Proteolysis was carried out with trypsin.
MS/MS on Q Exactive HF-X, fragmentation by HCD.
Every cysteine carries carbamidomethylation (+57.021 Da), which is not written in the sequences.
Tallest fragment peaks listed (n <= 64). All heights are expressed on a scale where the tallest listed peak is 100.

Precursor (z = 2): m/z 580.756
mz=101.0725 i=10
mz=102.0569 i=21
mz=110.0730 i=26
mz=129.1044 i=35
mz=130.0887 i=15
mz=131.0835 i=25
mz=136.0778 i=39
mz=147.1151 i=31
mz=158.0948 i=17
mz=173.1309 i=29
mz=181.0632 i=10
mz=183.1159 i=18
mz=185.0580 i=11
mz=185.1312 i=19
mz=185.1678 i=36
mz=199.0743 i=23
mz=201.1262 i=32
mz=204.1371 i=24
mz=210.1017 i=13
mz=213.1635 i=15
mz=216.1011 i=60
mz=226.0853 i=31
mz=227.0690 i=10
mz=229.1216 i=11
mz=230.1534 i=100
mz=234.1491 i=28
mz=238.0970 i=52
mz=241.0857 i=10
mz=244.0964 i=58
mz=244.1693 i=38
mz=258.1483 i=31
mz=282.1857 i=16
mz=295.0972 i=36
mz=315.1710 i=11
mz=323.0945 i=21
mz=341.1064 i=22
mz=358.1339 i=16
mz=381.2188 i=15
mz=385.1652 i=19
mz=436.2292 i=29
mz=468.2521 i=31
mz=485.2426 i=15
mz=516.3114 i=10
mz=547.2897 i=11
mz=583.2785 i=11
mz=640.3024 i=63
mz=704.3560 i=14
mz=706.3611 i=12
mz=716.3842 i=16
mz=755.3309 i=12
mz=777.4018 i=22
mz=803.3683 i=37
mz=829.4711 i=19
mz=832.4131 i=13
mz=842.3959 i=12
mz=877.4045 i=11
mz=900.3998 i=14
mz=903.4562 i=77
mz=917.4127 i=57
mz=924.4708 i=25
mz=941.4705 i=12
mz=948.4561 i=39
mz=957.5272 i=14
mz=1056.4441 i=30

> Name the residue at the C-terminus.
K, that is, lysine.

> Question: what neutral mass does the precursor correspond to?
It comes to 1159.497 Da, via (m/z − 1.00728) × 2.

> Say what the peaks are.
| m/z | ion |
|---|---|
| 640.3024 | y6 |
| 216.1011 | a2 |
| 244.0964 | b2 |
| 917.4127 | y8 |
| 136.0778 | immonium Y |
| 803.3683 | y7 |
| 129.1044 | y1-18 |
| 147.1151 | y1 |
| 226.0853 | b2-18 |
| 468.2521 | y4 |
| 234.1491 | y2 |
| 102.0569 | immonium E |
| 130.0887 | y1-17 |
| 381.2188 | y3 |
| 583.2785 | y5 |
| 227.0690 | b2-17 |

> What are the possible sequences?
#1 NENYGDSFSK | confident

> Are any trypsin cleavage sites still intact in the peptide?
No.